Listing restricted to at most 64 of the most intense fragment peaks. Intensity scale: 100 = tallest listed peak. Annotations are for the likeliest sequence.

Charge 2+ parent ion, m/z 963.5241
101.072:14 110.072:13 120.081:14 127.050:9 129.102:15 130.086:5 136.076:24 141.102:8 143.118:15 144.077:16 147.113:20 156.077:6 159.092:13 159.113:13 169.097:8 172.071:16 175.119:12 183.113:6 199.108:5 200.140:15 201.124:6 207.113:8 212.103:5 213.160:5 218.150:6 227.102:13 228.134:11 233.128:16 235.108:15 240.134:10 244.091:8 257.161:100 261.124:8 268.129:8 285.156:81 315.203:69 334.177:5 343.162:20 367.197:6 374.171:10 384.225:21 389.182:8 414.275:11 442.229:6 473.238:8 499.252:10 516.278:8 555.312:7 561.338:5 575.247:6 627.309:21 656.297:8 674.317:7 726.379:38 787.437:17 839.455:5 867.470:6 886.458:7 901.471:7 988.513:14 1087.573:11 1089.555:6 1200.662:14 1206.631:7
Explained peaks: Imm-Q at 101.072, Imm-F at 120.081, y1-H2O at 129.102, y1-NH3 at 130.086, int PA-CO at 141.102, a1 at 144.077, y1 at 147.113, int PA at 169.097, b1 at 172.071, int PE-CO at 199.108, y2-H2O at 200.140, y2-NH3 at 201.124, int NP at 212.103, int IV at 213.160, y2 at 218.150, int PE at 227.102, int QV at 228.134, int DQ at 244.091, a2 at 257.161, b2-NH3 at 268.129, b2 at 285.156, y3 at 315.203, int VDQ at 343.162, b3-NH3 at 367.197, int PEF at 374.171, b3 at 384.225, y4 at 414.275, int VDQV at 442.229, int PEFV at 473.238, b4 at 499.252, y5 at 561.338, b5 at 627.309, b6 at 726.379, y7 at 787.437, b7 at 839.455, y8 at 901.471, y9 at 988.513, y10 at 1087.573, y11 at 1200.662
Candidate sequences:
* [Carbamidomethyl]-NIVDQVLVSNPEFVPAK (probable, 90%)
Modifications: carbamidomethylation on the N-terminus
Elemental formula: C87H140N22O27
Monoisotopic mass: 1925.0258 Da
Share of listed intensity explained: 73%
Bond coverage: 15 of 16
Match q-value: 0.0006
Residues whose order the peaks leave open: P11-E12

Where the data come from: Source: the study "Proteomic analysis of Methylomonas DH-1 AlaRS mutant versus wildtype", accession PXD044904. Biological source: Methylomonas sp. Experimental condition: strain: DH-1; material: cells; medium: nitrate mineral salts medium with 20% methane. The protein sample was treated with trypsin for digestion. The instrument was Q Exactive Plus, and the fragmentation method was HCD.